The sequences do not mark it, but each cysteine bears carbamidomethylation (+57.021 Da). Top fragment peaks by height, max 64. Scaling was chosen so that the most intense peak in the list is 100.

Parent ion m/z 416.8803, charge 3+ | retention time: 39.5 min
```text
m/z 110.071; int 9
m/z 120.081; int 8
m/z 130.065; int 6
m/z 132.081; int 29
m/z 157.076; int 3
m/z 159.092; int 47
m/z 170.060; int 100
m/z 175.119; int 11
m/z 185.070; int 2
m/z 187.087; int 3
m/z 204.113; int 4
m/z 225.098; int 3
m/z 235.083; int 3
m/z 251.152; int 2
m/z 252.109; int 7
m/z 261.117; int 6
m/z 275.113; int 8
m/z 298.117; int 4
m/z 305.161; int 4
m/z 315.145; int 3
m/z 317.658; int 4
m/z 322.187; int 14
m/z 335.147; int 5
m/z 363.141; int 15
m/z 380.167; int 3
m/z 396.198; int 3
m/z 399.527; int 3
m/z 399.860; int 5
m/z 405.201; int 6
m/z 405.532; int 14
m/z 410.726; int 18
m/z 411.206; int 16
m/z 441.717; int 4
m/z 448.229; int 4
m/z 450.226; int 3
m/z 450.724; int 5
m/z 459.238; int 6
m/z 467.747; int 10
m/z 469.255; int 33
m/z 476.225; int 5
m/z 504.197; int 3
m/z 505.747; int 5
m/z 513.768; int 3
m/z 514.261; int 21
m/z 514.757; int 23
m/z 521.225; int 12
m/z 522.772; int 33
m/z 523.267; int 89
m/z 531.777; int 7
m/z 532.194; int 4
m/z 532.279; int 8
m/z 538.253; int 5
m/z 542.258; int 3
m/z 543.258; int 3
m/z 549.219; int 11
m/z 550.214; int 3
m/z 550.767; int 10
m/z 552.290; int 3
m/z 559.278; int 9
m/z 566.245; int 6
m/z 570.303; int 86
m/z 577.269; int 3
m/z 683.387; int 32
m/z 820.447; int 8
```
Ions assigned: y8-NH3++ 523.267, y4 570.303, Imm-W 159.092, y3 469.255, y8-H2O++ 522.772, y5 683.387, y6++ 410.726, precursor-NH3+++ 411.206, y2 322.187, b4-NH3 549.219, y1 175.119, y7++ 467.747, Imm-H 110.071, y6 820.447, b4-NH3++ 275.113, y8++ iso1 532.279, Imm-F 120.081, y8++ 531.777, NH internal 252.109, b4 566.245, y7-NH3++ 459.238, a4 538.253, y2-NH3 305.161, b2-NH3 298.117, QNH internal 380.167, y4-H2O 552.290, b2 315.145, HL internal 251.152
Suggested sequence: WQNHLTFFR - 99%
Modifications: none; Elemental formula: C60H81N17O13; Monoisotopic mass: 1247.6200 Da; Precursor error: -0.7 ppm; Matched intensity: 60%; Backbone bonds with an ion: 8 of 8; Precursor neutral mass: 1247.619 Da; Residues whose order the peaks leave open: none

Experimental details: Sample details: run type: standard. The method of fragmentation was HCD. Source: synthetic peptides.